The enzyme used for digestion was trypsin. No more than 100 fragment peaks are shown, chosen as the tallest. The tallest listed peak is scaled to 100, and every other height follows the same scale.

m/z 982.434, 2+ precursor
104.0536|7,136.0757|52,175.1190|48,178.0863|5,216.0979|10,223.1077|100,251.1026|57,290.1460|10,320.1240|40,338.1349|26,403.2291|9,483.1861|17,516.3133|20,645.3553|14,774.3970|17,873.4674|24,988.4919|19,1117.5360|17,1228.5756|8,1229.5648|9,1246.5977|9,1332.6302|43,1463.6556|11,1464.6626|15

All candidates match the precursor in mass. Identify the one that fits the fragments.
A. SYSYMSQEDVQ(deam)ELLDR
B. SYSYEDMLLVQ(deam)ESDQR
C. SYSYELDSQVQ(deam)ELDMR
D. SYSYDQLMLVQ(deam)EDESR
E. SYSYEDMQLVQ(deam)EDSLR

Chosen: A (SYSYMSQEDVQ(deam)ELLDR). Matched ions (b and y): 13 for A, 4 for B, 4 for C, 4 for D and 4 for E.

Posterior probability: 0.99
Interpreted peaks: imm. M 104.0536; imm. Y 136.0757; y1 175.1190; int(SQ) 216.0979; a2 223.1077; b2 251.1026; y2 290.1460; b3-H2O 320.1240; b3 338.1349; y3 403.2291; b4-H2O 483.1861; y4 516.3133; y5 645.3553; y6 774.3970; y7 873.4674; y8 988.4919; y9 1117.5360; y10-NH3 1228.5756; y11 1332.6302; y12 1463.6556; y12 isotope 1464.6626